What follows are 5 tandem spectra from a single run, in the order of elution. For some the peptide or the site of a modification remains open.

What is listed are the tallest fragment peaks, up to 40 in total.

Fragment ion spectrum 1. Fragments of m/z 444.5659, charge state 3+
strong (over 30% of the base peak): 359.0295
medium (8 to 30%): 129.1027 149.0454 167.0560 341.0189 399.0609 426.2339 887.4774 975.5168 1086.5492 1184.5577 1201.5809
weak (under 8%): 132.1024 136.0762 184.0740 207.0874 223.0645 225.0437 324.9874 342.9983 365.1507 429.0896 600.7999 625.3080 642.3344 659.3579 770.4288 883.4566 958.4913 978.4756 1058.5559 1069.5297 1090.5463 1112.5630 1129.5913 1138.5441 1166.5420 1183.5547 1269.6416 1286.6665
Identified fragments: -
Interpretation: not identified

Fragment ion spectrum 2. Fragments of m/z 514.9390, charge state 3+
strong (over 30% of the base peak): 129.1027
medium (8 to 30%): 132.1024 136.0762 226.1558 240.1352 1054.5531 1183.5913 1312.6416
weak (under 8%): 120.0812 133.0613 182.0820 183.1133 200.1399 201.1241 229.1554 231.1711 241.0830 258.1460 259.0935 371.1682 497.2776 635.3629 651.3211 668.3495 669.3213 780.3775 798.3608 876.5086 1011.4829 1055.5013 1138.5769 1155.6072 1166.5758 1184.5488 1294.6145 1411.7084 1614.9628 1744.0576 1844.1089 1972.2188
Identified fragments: 132.10 [y1], 231.17 [y2], 240.14 [b2-H2O], 258.15 [b2], 497.28 [b4-H2O], 669.32 [internal PKEGQE], 1054.55 [b9], 1155.61 [a10], 1166.58 [b10-NH3], 1183.59 [b10], 1312.64 [b11], 1411.71 [b12]
Interpretation: KEKEPKEGQEEVL
P(correct): 90%
Next best: none
Precursor error: +1.0 ppm; From protein: SWI/SNF complex subunit SMARCC2 (SMARCC2, Q8TAQ2); Order taken from the database: K1-E2, K3-Q9

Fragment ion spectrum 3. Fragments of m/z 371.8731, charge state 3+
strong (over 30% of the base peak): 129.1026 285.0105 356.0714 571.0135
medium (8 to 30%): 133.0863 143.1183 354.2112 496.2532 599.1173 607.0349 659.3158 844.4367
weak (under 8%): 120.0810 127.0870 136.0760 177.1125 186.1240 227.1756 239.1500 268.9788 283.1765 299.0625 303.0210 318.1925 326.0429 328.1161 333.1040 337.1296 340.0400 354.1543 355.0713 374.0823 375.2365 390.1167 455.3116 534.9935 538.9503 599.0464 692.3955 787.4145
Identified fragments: 136.08 [Y immonium], 143.12 [a2], 496.25 [y4], 659.32 [y5], 787.41 [y6], 844.44 [y7]
Interpretation: GIVGKYGTRY
P(correct): 90%
Next best: none
Precursor error: -0.3 ppm; From protein: Large ribosomal subunit protein eL43 (RPL37A, P61513); Order taken from the database: G1-V3, G7-Y10

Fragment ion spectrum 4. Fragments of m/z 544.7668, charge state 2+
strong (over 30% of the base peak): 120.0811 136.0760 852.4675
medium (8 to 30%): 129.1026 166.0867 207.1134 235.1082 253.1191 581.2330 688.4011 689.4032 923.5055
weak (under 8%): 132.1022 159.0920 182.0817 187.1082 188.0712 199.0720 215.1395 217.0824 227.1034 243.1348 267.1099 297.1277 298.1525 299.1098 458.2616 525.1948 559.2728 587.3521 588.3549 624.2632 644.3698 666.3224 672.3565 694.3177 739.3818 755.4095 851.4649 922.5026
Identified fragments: 120.08 [F immonium], 166.09 [y1], 235.11 [y2-H2O], 253.12 [y2], 525.19 [b4], 624.26 [b5]
Interpretation: EEHEVIVSF
P(correct): 65%
Next best: none
Further peaks fit a co-eluting peptide: YAYTGRLEL, 2+, precursor 543.28. Ions: 132.10 [y1], 587.35 [y5], 688.40 [y6], 851.46 [y7], 922.50 [y8]

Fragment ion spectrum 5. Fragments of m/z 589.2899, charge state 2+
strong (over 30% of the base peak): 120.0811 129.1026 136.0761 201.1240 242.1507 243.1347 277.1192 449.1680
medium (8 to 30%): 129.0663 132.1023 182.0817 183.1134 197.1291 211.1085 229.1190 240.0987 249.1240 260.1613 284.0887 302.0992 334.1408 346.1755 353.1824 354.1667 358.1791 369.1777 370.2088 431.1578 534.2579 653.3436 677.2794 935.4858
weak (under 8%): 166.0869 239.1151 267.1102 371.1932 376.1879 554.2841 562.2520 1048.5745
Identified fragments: 120.08 [F immonium], 132.10 [y1], 201.12 [a2], 211.11 [b2-H2O], 229.12 [b2], 242.15 [y2-H2O], 243.13 [y2-NH3], 260.16 [y2], 284.09 [internal EGD-H2O], 302.10 [internal EGD], 334.14 [internal FEG], 358.18 [b3-H2O], 370.21 [y3-H2O], 371.19 [y3-NH3], 376.19 [b3], 449.17 [internal FEGD], 534.26 [a5], 562.25 [b5], 677.28 [b6]
Interpretation: EVFEGDIQQL
P(correct): 98%
Next best: none
Precursor error: -0.9 ppm; From protein: Collagen alpha-1(V) chain (COL5A1, P20908); Order taken from the database: E1-V2, E4-G5, I7-Q8

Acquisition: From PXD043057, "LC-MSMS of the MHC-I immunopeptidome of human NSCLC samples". Source species: Homo sapiens. Sample details: material: lung tumor tissue; clinical group: non-small cell lung carcinoma; extract: MHC class I immunoprecipitation (W6/32), eluted peptides. Measurement was carried out with no protease digestion. Instrument = orbitrap.